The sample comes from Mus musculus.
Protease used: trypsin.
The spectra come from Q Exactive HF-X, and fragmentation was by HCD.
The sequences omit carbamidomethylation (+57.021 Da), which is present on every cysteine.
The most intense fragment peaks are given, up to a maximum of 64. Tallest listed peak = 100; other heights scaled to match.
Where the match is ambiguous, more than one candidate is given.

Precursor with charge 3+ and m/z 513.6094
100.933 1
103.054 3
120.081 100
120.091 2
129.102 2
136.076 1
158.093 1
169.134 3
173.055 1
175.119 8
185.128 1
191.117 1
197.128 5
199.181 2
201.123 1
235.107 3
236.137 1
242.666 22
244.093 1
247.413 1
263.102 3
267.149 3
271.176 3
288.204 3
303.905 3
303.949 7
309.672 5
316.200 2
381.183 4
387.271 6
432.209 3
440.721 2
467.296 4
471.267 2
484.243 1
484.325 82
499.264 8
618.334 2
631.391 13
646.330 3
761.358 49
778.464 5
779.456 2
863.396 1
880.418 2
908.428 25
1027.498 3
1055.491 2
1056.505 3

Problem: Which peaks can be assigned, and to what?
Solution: 120.081 [b2-17(2+)]; 484.325 [y4]; 761.358 [b7]; 908.428 [b8]; 242.666 [y4(2+)]; 631.391 [y5]; 499.264 [b5]; 175.119 [y1]; 387.271 [y3]; 197.128 [internal PV]; 778.464 [y6]; 381.183 [b7(2+)]; 467.296 [y4-17]; 646.330 [b6]; 288.204 [y2]; 271.176 [y2-17]; 1027.498 [a9]; 235.107 [internal FD-28]; 263.102 [internal FD]; 169.134 [internal PV-28]; 1055.491 [b9]; 618.334 [a6]; 316.200 [y5(2+)]; 471.267 [a5]; 158.093 [y1-17]; 244.093 [internal DGA]; 173.055 [internal DG]

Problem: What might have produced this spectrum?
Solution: VRDGAFDFFPVLR [99%]

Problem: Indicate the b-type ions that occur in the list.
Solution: b5, b6, b7, b8 and b9.

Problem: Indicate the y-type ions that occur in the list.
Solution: y1, y2, y3, y4, y5 and y6.